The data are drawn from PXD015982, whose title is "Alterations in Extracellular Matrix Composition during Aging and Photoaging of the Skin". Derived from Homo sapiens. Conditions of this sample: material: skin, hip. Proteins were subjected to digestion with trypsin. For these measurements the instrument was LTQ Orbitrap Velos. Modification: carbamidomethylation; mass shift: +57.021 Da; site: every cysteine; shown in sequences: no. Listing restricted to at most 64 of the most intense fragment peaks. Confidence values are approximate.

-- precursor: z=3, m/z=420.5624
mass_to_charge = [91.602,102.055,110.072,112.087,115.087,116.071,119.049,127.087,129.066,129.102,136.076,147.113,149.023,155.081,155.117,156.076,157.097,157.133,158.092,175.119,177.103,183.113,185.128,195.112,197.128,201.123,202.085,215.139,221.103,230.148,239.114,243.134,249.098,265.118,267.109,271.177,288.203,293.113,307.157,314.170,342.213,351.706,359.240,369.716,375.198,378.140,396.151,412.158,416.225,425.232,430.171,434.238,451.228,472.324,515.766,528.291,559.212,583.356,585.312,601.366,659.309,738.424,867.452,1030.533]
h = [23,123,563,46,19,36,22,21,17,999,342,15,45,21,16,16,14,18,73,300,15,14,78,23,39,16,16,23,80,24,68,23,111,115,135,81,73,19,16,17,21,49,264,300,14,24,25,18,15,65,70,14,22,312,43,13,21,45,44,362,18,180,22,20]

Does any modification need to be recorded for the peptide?
No modifications to list.

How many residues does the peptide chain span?
Residue count: 10.

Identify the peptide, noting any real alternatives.
TKYEHELALR (prob. 99%)

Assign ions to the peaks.
102.06 -> E immonium, 110.07 -> H immonium, 112.09 -> R-17 immonium, 136.08 -> Y immonium, 157.13 -> int. LA-28, 158.09 -> y1-17, 175.12 -> y1, 185.13 -> int. LA, 215.14 -> int. EL-28, 230.15 -> b2, 239.11 -> int. EH-28, 243.13 -> int. EL, 249.10 -> int. EH-18, 265.12 -> int. YE-28, 267.11 -> int. EH, 271.18 -> y2-17, 288.20 -> y2, 293.11 -> int. YE, 314.17 -> int. ELA, 342.21 -> y3-17, 359.24 -> y3, 369.72 -> y6(2+), 375.20 -> b3-18, 378.14 -> int. EHE-18, 396.15 -> int. EHE, 412.16 -> int. YEH-18, 425.23 -> y7-18(2+), 430.17 -> int. YEH, 434.24 -> y7(2+), 451.23 -> b7(2+), 472.32 -> y4, 515.77 -> y8(2+), 559.21 -> int. YEHE, 583.36 -> y5-18, 601.37 -> y5, 659.31 -> b5, 738.42 -> y6, 1030.53 -> y8

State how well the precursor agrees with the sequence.
The error is -1.3 ppm relative to the theoretical m/z of 420.5629.

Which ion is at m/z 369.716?
The ion observed at m/z 369.716 is y6(2+). It represents the last 6 residues (HELALR), charge 2+.